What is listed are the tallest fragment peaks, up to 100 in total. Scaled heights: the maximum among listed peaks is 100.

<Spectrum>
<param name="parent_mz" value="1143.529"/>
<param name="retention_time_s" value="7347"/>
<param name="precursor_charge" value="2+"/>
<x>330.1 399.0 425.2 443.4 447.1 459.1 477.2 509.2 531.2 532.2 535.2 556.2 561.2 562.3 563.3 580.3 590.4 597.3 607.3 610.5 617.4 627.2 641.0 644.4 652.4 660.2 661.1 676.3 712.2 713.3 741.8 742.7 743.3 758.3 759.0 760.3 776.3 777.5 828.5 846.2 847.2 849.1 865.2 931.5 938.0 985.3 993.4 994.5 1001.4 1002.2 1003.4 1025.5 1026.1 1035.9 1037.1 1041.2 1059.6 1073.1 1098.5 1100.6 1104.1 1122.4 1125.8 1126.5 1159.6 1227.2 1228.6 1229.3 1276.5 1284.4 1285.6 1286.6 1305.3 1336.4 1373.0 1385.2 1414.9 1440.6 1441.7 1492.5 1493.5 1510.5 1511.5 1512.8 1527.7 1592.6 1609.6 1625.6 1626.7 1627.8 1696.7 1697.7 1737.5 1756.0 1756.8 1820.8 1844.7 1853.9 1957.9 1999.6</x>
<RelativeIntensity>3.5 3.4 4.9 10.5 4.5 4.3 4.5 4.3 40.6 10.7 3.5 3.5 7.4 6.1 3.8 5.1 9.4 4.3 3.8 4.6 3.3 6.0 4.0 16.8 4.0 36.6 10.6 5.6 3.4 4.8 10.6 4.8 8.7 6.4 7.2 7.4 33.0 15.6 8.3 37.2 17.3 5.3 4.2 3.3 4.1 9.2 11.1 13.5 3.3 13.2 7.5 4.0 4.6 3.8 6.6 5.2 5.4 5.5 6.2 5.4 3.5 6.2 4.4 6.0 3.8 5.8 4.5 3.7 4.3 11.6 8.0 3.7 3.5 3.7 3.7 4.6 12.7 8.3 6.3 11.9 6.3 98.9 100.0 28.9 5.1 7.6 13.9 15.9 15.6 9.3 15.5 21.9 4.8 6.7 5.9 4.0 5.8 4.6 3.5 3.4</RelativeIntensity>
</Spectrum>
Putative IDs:
1. TNNLM(ox)ADPEGSFFSVEGGEIR	very strong, 99%
Mods: oxidation on M5
Molecular formula: C97H148N26O36S
Bond coverage: 10 of 20
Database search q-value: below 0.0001
From protein: Ferrichrome outer membrane transporter/phage receptor (fhuA, P06971)
Protein positions: 579-599
Residues the ladder does not order: T1-N2, L4-M5, P8-E9, G10-F12, S14-V15, G17-R21
Peak labels:
- 531.2: y(5)
- 660.2: y(6)
- 846.2: y(8)
- 993.4: y(9)
- 1284.4: y(12)
- 1510.5: y(14)
- 1625.6: y(15)
- 1696.7: y(16)
- 1035.9: y(19)^2
- 330.1: b(3)
- 590.4: b(5)
- 776.3: b(7)
- 1002.2: b(9)
- 1440.6: b(13)
- 1122.4: y(10)-H2O
- 1492.5: y(14)-H2O
- 425.2: b(4)-H2O
- 644.4: b(6)-NH3
- 758.3: b(7)-H2O
- 985.3: b(9)-NH3
- 1276.5: b(12)-NH3
- 1609.6: b(15)-NH3
- 1737.5: b(16)-H2O
- 532.2: y(5) 13C
- 847.2: y(8) 13C
- 1285.6: y(12) 13C
- 1441.7: b(13) 13C
- 1511.5: y(14) 13C

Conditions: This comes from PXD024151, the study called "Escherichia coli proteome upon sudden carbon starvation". organism=Escherichia coli. Recorded for this sample: material: cells. Digested with trypsin. The peptide ions were fragmented by CID; the mass spectrometer was LTQ Orbitrap Elite. Expect fragment mass errors of up to 0.5 m/z.